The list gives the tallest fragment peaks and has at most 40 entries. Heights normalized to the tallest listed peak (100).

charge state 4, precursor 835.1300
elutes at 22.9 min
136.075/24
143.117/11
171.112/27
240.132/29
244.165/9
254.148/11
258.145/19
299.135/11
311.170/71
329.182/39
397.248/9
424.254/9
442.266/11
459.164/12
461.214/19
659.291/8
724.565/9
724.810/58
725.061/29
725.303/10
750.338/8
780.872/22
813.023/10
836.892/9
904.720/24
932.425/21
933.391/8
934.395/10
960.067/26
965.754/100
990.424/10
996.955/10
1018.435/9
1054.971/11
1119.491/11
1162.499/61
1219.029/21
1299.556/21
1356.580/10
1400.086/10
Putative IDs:
1) IGLSAPSNC(+57.02)ISEDEGQNHQGQSC(+57.02)IHRPC(+57.02)GK at M+1, good
PTMs: carbamidomethylation on C9, carbamidomethylation on C23 and carbamidomethylation on C28
Theoretical neutral mass: 3335.4830 Da
Cleavages seen: 9 of 29
Protein match: Pappalysin-2 (PAPPA2, Q9BXP8)
Order not shown by the fragments: I1-G2, S4-A5, S7-C9, S11-D13, G15-R26, P27-K30
Fragment annotation:
y25+++: 965.754
y20++: 1162.499
internal-GLSA: 329.182
internal-GLS-H2O: 240.132
b2: 171.112
y21++: 1219.029
y16++: 932.425
internal-GLS: 258.145
y4: 461.214
internal-PSNC(+57.02): 459.164
internal-PSN: 299.135
b5: 442.266
a2: 143.117
y21+++: 813.023
y17++: 996.955
b5-H2O: 424.254
y27+++: 1018.435
y24+++: 933.391

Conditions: The sample analysed here came from Homo sapiens. Recorded for this sample: material: urine; clinical group: healthy; extract: protein fraction (ultrafiltration retentate, digested); fraction: fraction 7-9; method: LC-MS/MS, Q Exactive. Method used for fragmentation: HCD.